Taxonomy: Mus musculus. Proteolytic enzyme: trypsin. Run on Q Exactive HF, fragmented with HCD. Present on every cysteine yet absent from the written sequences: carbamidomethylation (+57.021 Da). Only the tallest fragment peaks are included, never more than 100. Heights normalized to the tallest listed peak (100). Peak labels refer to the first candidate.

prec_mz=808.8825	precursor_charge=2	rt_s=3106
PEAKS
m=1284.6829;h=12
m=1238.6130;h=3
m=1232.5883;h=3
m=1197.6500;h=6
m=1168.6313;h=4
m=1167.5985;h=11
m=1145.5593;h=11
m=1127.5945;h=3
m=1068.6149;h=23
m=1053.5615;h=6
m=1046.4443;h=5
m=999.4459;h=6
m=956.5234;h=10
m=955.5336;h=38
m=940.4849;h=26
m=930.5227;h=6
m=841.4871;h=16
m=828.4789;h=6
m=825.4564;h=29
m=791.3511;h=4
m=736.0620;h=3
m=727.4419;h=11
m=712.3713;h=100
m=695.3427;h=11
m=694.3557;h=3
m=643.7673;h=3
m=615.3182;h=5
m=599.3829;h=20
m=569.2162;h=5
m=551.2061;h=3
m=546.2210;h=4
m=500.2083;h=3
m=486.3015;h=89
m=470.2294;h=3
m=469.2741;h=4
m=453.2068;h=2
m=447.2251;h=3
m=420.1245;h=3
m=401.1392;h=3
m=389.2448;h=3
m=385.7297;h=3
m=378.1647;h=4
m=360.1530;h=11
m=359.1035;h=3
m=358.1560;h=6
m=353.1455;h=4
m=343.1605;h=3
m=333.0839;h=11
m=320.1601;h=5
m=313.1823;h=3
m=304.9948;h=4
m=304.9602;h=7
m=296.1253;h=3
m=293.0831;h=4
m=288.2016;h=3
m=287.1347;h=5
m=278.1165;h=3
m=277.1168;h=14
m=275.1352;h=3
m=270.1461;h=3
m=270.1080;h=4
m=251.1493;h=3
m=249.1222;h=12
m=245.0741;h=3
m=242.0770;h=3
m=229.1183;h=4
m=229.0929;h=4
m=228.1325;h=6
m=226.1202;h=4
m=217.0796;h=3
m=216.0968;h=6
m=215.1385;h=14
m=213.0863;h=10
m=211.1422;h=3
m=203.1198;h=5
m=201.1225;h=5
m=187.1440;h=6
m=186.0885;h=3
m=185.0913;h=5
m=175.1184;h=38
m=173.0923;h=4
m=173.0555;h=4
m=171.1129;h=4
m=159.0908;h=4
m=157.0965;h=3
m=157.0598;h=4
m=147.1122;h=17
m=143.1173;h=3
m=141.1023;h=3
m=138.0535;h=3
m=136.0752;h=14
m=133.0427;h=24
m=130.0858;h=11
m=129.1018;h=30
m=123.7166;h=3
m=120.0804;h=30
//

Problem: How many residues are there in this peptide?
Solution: 14 amino acid residues.

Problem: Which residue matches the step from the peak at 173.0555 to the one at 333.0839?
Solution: Delta = 160.0284; match: cysteine (C) with carbamidomethylation (residue mass 160.0306).

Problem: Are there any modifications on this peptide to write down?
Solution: None to report.

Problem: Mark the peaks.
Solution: y4 (486.3015) | y8 (955.5336) | y1 (175.1184) | Imm-C(cam) (133.0427) | y9 (1068.6149) | y5 (599.3829) | y7 (841.4871) | y11 (1284.6829) | b3 (333.0839) | y6 (727.4419) | y10 (1197.6500) | y4-17 (469.2741) | b2 (173.0555) | b4 (420.1245) | y2 (288.2016) | y3 (389.2448)

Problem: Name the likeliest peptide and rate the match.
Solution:
- GDCSELNNQLPTLR - 99%

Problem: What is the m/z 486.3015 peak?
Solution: m/z 486.3015: y4, the last 4 residues (PTLR), charge 1+.

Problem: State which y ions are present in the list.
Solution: y1, y2, y3, y4, y5, y6, y7, y8, y9, y10 and y11.